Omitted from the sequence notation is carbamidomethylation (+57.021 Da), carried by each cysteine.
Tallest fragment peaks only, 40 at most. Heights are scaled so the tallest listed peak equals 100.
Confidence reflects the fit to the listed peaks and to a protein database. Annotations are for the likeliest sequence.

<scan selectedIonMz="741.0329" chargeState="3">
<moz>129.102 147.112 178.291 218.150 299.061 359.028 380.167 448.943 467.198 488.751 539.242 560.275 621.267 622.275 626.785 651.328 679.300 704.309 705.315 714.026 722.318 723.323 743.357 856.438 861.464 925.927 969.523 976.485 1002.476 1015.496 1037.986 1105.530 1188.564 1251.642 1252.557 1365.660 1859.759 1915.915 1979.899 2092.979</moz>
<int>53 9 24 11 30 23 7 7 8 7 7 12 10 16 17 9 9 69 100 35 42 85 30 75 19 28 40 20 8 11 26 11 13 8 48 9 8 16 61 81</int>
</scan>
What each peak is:
- y1 +K, 147.112
- y2 +A, 218.150
- y7, 861.464
- y8 +D, 976.485
- y8^2, 488.751
- y9 +E, 1105.530
- y10 +M[Oxidation], 1252.557
- y10^2, 626.785
- y11 +I, 1365.660
- y15^2, 925.927
- y16 +E, 1979.899
- y17 +L, 2092.979
- b6, 743.357
- b7 +I, 856.438
- b8 +I, 969.523
- b16^2, 1002.476
- b17^2 +A, 1037.986
- y1-H2O, 129.102
- y10-CH4SO, 1188.564
Sequences that fit:
- KLEEDQIIM[Oxidation]EDQNCKLAK, probability 99%
Chemical formula: C92H157N25O34S2
Calculated monoisotopic mass: 2220.0766 Da
Precursor error: +0.1 ppm
Matched intensity: 51%
Protein match: Myosin-9 (Myh9, Q8VDD5)
Position in protein: 975-992
Protein's organism: Mus musculus
Measured neutral mass: 2220.077 Da

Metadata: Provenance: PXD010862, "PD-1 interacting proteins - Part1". Taxon: Mus musculus. Short-term expanded CD4+ T cells were lysed in n-dodecyl-β-maltoside buffer. Affinity purification was on Strep-Tactin beads with D-biotin elution, then tryptic digestion. Analysis was on an Orbitrap Fusion Lumos using DDA HCD for the spectral library and SWATH-MS for quantification. Recorded for this sample: material: CD4+ effector T cells; extract: Strep-Tactin affinity purification of PD-1 complexes. The digestion used trypsin. Mass spectrometer: Orbitrap Fusion Lumos. Peaks come from MaxQuant's processed lists, in which most multiply charged fragments are given as 1+.